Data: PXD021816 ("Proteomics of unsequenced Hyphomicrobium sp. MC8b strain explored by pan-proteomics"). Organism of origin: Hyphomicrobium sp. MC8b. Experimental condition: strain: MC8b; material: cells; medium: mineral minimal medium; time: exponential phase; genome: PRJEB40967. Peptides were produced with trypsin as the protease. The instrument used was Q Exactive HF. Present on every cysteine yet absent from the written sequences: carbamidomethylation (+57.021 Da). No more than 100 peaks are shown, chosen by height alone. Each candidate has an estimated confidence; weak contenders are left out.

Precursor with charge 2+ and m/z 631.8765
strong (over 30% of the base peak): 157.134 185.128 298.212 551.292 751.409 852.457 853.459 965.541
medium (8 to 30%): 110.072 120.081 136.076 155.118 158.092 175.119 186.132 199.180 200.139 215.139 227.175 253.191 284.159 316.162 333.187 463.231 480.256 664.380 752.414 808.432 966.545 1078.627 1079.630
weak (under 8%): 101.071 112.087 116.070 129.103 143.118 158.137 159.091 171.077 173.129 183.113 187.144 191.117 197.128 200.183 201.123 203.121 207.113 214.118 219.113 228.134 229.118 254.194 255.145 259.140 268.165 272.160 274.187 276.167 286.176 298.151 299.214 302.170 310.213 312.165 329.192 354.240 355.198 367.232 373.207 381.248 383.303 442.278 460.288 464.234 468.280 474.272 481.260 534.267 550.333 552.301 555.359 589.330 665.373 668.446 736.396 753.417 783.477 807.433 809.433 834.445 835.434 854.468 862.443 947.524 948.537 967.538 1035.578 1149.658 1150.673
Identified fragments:
175.119	y1 +R
276.167	y2 +T
333.187	y3 +G
480.256	y4 +F
551.292	y5 +A
664.380	y6 +L
751.409	y7 +S
852.457	y8 +T
965.541	y9 +L
1078.627	y10 +L
1149.658	y11 +A
185.128	b2 +LA
298.212	b3 +L
158.092	y1-NH3
259.140	y2-NH3
316.162	y3-NH3
463.231	y4-NH3
534.267	y5-NH3
834.445	y8-H2O
835.434	y8-NH3
947.524	y9-H2O
474.272	y9-H2O^2
157.134	a2
173.129	int. SL-CO
183.113	int. SL-H2O
187.144	int. LT-CO
191.117	int. AF-CO
197.128	int. LT-H2O
199.180	int. LL-CO
201.123	int. SL
215.139	int. LT
219.113	int. AF
227.175	int. LL
272.160	int. SLA
284.159	int. LTS-H2O
302.170	int. LTS
373.207	int. TSLA
112.087	immonium R-NH3
120.081	immonium F
158.137	a2 M+1
186.132	b2 M+1
200.183	int. LL-CO M+1
299.214	b3 M+1
464.234	y4-NH3 M+1
481.260	y4 M+1
552.301	y5 M+1
752.414	y7 M+1
753.417	y7 M+2
853.459	y8 M+1
854.468	y8 M+2
966.545	y9 M+1
1079.630	y10 M+1
Peptide call: LALLTSLAFGTR - very high, 99%
Formula: C58H99N15O16
Calculated monoisotopic mass: 1261.7394 Da
Precursor mass error: -0.8 ppm
Explained intensity: 79%
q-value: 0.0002
Protein match: Homoserine dehydrogenase (SAMN04488557_1552, A0A1I7NCB0)
Measured neutral mass: 1261.738 Da
Stretches of unproven order: none